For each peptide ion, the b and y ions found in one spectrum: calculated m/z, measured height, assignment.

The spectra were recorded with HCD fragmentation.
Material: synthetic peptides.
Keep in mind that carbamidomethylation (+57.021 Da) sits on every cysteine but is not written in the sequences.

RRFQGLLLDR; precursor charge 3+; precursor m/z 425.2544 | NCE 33
BEGIN PEAKS
| 157.108 | 11 | <b2^2>
| 175.119 | 100 | <y1>
| 230.643 | 2 | <b3^2>
| 258.661 | 2 | <y4^2>
| 290.146 | 15 | <y2>
| 294.672 | 3 | <b4^2>
| 313.210 | 2 | <b2>
| 323.183 | 9 | <b5^2>
| 379.725 | 21 | <b6^2>
| 403.230 | 52 | <y3>
| 436.267 | 41 | <b7^2>
| 460.278 | 14 | <b3>
| 481.277 | 1 | <y8^2>
| 492.809 | 18 | <b8^2>
| 516.314 | 62 | <y4>
| 550.322 | 74 | <b9^2>
| 559.327 | 29 | <y9^2>
| 645.358 | 1 | <b5>
| 686.420 | 20 | <y6>
| 758.442 | 3 | <b6>
| 814.478 | 3 | <y7>
| 871.526 | 3 | <b7>
| 961.547 | 6 | <y8>
END PEAKS

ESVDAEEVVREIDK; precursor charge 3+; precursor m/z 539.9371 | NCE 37
BEGIN PEAKS
| 147.113 | 53 | <y1>
| 217.082 | 15 | <b2>
| 262.140 | 64 | <y2>
| 375.224 | 11 | <y3>
| 429.756 | 14 | <y7^2>
| 494.277 | 28 | <y8^2>
| 504.266 | 7 | <y4>
| 558.798 | 42 | <y9^2>
| 594.317 | 62 | <y10^2>
| 651.830 | 100 | <y11^2>
| 660.367 | 30 | <y5>
| 701.365 | 12 | <y12^2>
| 759.436 | 53 | <y6>
| 858.504 | 55 | <y7>
| 987.547 | 60 | <y8>
| 1116.589 | 23 | <y9>
| 1187.627 | 9 | <y10>
| 1302.654 | 9 | <y11>
END PEAKS

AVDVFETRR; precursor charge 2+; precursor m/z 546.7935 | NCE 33
BEGIN PEAKS
| 171.113 | 9 | <b2>
| 175.119 | 100 | <y1>
| 286.140 | 19 | <b3>
| 404.227 | 31 | <y6^2>
| 432.268 | 3 | <y3>
| 461.741 | 12 | <y7^2>
| 511.275 | 3 | <y8^2>
| 561.310 | 6 | <y4>
| 708.379 | 6 | <y5>
| 918.468 | 25 | <b8>
| 922.474 | 6 | <y7>
END PEAKS

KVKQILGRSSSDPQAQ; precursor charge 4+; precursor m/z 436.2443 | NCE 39
BEGIN PEAKS
| 147.076 | 74 | <y1>
| 218.114 | 21 | <y2>
| 228.171 | 15 | <b2>
| 299.208 | 3 | <b5^2>
| 356.266 | 5 | <b3>
| 433.917 | 15 | <b12^3>
| 484.324 | 4 | <b4>
| 549.343 | 2 | <b10^2>
| 592.859 | 6 | <b11^2>
| 597.408 | 6 | <b5>
| 650.373 | 100 | <b12^2>
| 698.899 | 4 | <b13^2>
| 710.492 | 3 | <b6>
| 762.928 | 1 | <b14^2>
| 1299.738 | 2 | <b12>
END PEAKS

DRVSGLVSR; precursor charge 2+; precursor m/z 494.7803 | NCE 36
BEGIN PEAKS
| 175.119 | 30 | <y1>
| 262.151 | 5 | <y2>
| 272.135 | 10 | <b2>
| 361.219 | 5 | <y3>
| 371.204 | 1 | <b3>
| 437.267 | 100 | <y8^2>
| 458.236 | 1 | <b4>
| 474.303 | 3 | <y4>
| 515.257 | 8 | <b5>
| 531.325 | 15 | <y5>
| 618.357 | 45 | <y6>
| 628.341 | 27 | <b6>
| 717.425 | 32 | <y7>
| 727.410 | 15 | <b7>
| 814.442 | 7 | <b8>
END PEAKS

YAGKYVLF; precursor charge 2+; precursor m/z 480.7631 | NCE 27
BEGIN PEAKS
| 166.086 | 100 | <y1>
| 235.108 | 42 | <b2>
| 279.170 | 28 | <y2>
| 292.129 | 2 | <b3>
| 341.682 | 4 | <b6^2>
| 398.224 | 4 | <b7^2>
| 541.302 | 2 | <y4>
| 583.287 | 10 | <b5>
| 669.397 | 2 | <y5>
| 682.356 | 70 | <b6>
| 726.419 | 73 | <y6>
| 795.440 | 55 | <b7>
| 797.456 | 46 | <y7>
END PEAKS